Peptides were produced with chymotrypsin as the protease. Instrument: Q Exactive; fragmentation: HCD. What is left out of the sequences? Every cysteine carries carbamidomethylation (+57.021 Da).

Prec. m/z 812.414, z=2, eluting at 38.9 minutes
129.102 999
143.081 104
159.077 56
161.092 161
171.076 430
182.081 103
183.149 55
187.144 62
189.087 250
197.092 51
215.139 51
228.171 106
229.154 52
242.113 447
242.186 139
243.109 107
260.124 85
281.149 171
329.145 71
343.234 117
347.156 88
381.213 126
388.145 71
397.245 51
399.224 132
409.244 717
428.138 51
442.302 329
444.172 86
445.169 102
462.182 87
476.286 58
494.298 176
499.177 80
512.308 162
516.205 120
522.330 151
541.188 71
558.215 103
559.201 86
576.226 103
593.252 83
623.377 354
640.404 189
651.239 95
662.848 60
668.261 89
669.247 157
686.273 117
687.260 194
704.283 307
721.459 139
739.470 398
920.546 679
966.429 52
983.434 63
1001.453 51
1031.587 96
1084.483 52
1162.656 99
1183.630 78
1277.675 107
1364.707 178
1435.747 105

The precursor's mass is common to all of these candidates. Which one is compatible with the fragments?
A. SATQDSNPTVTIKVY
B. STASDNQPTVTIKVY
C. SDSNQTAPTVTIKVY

B: STASDNQPTVTIKVY. b and y ions that find a matching peak: 11 for A, 17 for B and 8 for C.

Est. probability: 99%
Ion assignments: int AS (159.077); a2 (161.092); b2-18 (171.076); y1 (182.081); int TI-28 (187.144); b2 (189.087); int TI (215.139); int KV (228.171); b3-18 (242.113); int IK (242.186); int NQ (243.109); b3 (260.124); y2 (281.149); b4-18 (329.145); int TIK (343.234); b4 (347.156); int ASDN (388.145); int PTVT (399.224); y3 (409.244); int VTIK (442.302); b5-18 (444.172); int SDNQ (445.169); b5 (462.182); int PTVTI (512.308); y4 (522.330); b6-18 (558.215); b6-17 (559.201); b6 (576.226); y5 (623.377); int PTVTIK (640.404); b7-18 (686.273); b7-17 (687.260); b7 (704.283); y8 (920.546); b10 (1001.453); y9-17 (1031.587); b11-18 (1084.483); y10 (1162.656); y11 (1277.675); y12 (1364.707); y13 (1435.747)